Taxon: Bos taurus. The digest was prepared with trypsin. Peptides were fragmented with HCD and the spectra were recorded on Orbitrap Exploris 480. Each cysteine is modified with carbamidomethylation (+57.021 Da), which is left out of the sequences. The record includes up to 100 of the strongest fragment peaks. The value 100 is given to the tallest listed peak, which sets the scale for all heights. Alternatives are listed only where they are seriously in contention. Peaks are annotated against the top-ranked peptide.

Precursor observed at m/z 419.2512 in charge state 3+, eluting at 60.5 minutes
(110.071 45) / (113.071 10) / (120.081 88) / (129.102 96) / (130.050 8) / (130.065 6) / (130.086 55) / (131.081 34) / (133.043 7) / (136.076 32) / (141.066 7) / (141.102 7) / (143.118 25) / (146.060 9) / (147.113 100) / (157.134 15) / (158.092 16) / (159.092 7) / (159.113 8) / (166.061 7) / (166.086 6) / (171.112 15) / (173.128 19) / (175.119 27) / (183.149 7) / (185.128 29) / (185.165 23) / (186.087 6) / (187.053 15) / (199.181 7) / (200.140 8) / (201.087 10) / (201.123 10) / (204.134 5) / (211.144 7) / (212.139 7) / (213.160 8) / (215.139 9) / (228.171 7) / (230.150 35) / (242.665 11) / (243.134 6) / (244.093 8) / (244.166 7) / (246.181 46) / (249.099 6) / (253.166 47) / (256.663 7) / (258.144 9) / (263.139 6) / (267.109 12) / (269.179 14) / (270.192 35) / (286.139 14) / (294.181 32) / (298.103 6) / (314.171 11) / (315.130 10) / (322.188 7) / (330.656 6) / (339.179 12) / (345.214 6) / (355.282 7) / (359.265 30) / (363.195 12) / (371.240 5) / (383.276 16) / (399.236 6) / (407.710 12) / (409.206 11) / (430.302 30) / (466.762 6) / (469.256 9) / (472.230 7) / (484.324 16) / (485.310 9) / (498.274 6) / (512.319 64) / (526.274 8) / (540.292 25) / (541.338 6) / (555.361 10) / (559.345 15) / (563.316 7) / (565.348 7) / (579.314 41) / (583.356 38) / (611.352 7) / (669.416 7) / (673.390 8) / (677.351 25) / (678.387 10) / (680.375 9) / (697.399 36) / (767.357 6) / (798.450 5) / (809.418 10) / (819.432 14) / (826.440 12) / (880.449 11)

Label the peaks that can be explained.
y1+ (147.11), y2+ (246.18), y3+ (359.27), y4+ (430.30), y5+ (559.35), y6+ (673.39), b2+ (270.19), b3+ (383.28), b4+ (512.32), b4++ (256.66), b5+ (583.36), b6+ (697.40), b7+ (826.44), y1-H2O+ (129.10), y1-NH3+ (130.09), y2-H2O+ (228.17), y5-H2O+ (541.34), y10-NH3++ (563.32), b2-NH3+ (253.17), b5-H2O+ (565.35), b6-NH3+ (680.38), b7-NH3+ (809.42), b8-NH3+ (880.45), a3+ (355.28), a4+ (484.32), a5+ (555.36), a7+ (798.45), int IEA (314.17), int EAN (315.13), int RIE (399.24)

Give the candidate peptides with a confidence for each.
IRIEANEALVK [0.99]